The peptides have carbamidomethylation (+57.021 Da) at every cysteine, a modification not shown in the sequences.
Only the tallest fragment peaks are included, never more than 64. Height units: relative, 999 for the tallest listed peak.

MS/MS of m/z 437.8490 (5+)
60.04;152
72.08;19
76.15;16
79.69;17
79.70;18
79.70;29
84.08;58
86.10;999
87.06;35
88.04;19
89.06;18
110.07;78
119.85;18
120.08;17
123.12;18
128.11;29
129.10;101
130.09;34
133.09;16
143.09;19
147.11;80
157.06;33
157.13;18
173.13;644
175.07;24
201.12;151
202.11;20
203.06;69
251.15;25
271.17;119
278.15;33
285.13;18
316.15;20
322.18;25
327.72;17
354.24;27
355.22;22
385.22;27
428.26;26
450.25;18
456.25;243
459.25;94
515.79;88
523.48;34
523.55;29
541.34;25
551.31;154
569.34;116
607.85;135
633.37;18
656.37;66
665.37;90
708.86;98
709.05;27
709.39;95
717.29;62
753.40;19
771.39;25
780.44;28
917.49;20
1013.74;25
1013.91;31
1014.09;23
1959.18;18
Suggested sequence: SILRDALSDLALHFLNKMK [very high]
PTMs: none | Formula: C98H165N27O27S | Monoisotopic mass: 2184.2089 Da | Intensity explained: 76% | Bonds covered: 11 of 18 | Precursor neutral mass: 2184.209 Da | Residues whose order the peaks leave open: S1-I2, L3-A6, L7-S8, L15-K17
Ions assigned:
immonium L/I: 86.10
a2: 173.13
int. LRDA: 456.25
y9(2+): 551.31
a1: 60.04
b2: 201.12
y10(2+): 607.85
y1-H2O: 129.10
y7(2+): 459.25
y11(2+): 665.37
y8(2+): 515.79
y1: 147.11
immonium H: 110.07
int. SD: 203.06
b6: 656.37
immonium K-NH3: 84.08
immonium N: 87.06
y1-NH3: 130.09
y2: 278.15
y6: 780.44
int. LRD: 385.22
int. ALH: 322.18
int. LH: 251.15
int. SD-CO: 175.07
int. LSD: 316.15
y7: 917.49
immonium D: 88.04
int. HF: 285.13
y5: 633.37
immonium F: 120.08

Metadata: The sample material stems from Homo sapiens. Proteolysis was carried out with trypsin. Peptides were fragmented with HCD.